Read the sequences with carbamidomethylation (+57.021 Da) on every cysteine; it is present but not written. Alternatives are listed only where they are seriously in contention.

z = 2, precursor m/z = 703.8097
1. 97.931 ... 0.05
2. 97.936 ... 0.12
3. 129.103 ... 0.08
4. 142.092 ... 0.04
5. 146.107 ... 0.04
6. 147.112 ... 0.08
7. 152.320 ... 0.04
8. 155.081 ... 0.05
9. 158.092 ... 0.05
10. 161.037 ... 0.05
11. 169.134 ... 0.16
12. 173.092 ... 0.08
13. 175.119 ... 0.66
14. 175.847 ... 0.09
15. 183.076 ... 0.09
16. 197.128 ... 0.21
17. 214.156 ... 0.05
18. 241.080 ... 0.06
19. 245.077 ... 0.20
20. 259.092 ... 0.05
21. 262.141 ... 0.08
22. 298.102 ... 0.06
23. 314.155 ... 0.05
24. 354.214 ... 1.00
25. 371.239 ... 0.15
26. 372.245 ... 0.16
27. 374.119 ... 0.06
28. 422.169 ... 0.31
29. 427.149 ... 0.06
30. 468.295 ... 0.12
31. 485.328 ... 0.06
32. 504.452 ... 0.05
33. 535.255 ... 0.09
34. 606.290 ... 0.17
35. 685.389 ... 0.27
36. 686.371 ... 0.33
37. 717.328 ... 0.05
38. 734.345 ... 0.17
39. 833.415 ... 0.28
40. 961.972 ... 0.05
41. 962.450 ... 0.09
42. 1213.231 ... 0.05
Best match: EADEEVQAICDK
Reliability: 99%
Modifications: only the fixed ones
Monoisotopic mass: 1405.6031 Da
Error: +1.2 ppm
Explained intensity: 29%
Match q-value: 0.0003
Taxon: Nematostella vectensis
Residues the ladder does not order: E1-E4
Assignments: [(129.103, "y1-H2O"), (147.112, "y1"), (173.092, "a2"), (183.076, "b2-H2O"), (262.141, "y2"), (298.102, "b3-H2O"), (374.119, "int(DEE)"), (422.169, "y3"), (427.149, "b4-H2O"), (535.255, "y4"), (606.290, "y5"), (717.328, "y6-NH3"), (734.345, "y6"), (833.415, "y7"), (962.450, "y8")]

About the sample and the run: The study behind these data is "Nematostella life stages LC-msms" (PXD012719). Sample source (organism): Nematostella vectensis. Enzyme used for proteolysis: trypsin. Tandem mass spectra were obtained on Q Exactive by means of HCD fragmentation.